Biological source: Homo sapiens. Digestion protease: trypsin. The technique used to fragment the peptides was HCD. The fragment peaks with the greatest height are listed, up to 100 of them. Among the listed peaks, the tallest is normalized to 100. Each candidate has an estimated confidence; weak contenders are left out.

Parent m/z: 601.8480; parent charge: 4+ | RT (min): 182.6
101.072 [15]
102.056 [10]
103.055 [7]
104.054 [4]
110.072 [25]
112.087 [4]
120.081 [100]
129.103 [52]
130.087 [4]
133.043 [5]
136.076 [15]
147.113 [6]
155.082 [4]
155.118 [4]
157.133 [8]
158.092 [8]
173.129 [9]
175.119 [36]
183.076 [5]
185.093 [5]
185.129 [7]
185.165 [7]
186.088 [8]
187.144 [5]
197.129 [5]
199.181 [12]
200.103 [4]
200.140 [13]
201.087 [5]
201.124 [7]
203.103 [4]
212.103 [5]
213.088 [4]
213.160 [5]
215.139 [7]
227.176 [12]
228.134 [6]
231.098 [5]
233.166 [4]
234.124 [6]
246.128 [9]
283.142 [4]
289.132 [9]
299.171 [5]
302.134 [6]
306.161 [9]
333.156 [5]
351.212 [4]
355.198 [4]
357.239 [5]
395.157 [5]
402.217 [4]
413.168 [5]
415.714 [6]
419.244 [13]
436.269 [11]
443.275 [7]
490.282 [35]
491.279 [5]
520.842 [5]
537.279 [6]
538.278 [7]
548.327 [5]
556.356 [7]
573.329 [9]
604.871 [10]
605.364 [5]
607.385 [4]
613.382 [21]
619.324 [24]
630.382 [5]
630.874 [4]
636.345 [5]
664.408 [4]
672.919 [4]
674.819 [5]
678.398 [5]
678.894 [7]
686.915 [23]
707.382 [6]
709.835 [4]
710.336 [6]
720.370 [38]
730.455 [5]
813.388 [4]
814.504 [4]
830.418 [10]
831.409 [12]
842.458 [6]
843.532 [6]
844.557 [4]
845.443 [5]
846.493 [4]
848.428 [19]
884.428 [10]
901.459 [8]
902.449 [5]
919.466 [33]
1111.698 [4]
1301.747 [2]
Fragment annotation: 175.119 is y1, 306.161 is y2, 419.244 is y3, 490.282 is y4, 619.324 is y5, 720.370 is y6, 848.428 is y7, 919.466 is y8, 436.269 is b4, 573.329 is b5, 351.212 is b6²⁺, 814.504 is b7, 520.842 is b9²⁺, 1111.698 is b10, 556.356 is b10²⁺, 613.382 is b11²⁺, 686.915 is b12²⁺, 158.092 is y1-NH3, 289.132 is y2-NH3, 402.217 is y3-NH3, 830.418 is y7-H2O, 831.409 is y7-NH3, 415.714 is y7-H2O²⁺, 901.459 is y8-H2O, 902.449 is y8-NH3, 604.871 is b11-NH3²⁺, 678.398 is b12-NH3²⁺, 157.133 is internal LA-CO, 183.076 is internal EA-H2O, 185.129 is internal LA, 186.088 is internal AN, 199.181 is internal IL-CO, 200.103 is internal AQ, 201.087 is internal EA, 203.103 is internal TE-CO, 213.088 is internal TE-H2O, 227.176 is internal IL, 231.098 is internal TE, 299.171 is internal LAN, 302.134 is internal TEA, 333.156 is internal ANF, 101.072 is Imm-Q, 102.056 is Imm-E, 104.054 is Imm-M, 110.072 is Imm-H, 112.087 is Imm-R-NH3, 120.081 is Imm-F, 678.894 is b12-NH3²⁺ iso1
First choice: KGLHHKILLANFLAQTEALMR
Match probability: 0.99
Not ruled out: nothing close
Chemical formula: C109H182N32O27S
Precursor mass error: +2.3 ppm
Share of listed intensity explained: 65%
From protein: Glucose-6-phosphate isomerase (GPI, P06744)
Position in protein: 418-438